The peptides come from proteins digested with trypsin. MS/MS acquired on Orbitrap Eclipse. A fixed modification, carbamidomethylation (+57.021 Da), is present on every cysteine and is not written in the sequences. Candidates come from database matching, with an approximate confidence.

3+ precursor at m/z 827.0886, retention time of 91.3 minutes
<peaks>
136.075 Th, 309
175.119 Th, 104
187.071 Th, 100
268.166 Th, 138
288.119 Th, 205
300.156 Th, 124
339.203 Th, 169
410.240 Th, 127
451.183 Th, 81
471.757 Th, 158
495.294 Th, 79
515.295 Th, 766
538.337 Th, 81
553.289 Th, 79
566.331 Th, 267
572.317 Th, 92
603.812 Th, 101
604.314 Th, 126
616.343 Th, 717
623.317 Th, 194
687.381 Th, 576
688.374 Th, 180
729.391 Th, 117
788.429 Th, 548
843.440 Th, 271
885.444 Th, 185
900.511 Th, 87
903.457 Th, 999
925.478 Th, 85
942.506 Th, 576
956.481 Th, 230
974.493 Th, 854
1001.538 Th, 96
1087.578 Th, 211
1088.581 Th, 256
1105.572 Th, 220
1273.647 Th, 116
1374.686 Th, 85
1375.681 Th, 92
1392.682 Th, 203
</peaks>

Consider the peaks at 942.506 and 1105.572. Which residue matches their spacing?
Observed 163.066, residue mass 163.063, matched to tyrosine (Y).

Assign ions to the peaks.
imm(Y) (136.08); y1 (175.12); internal GE (187.07); b3 (268.17); internal TGE (288.12); internal GEL (300.16); b4 (339.20); b5 (410.24); internal YTGE (451.18); internal PVAAGV (495.29); y5 (515.30); a7 (538.34); b7 (566.33); y6 (616.34); y7 (687.38); b8 (729.39); y8 (788.43); b9 (843.44); y9-H2O (885.44); y9 (903.46); b10-NH3 (925.48); b10 (942.51); y10-H2O (956.48); y10 (974.49); y11 (1087.58); y11 isotope (1088.58); b11 (1105.57); y13 (1273.65); y14 (1374.69); y14 isotope (1375.68); b14 (1392.68)

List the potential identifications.
APVAAGVYNVYTGELADTATPTAAR (almost certain, 98%)

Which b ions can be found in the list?
b3, b4, b5, b7, b8, b9, b10, b11 and b14.

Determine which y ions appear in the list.
y1, y5, y6, y7, y8, y9, y10, y11, y13 and y14.

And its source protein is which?
Biotin synthase auxiliary protein (bsaP, P9WLT7), residues 11 to 35.

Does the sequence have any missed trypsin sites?
It has none.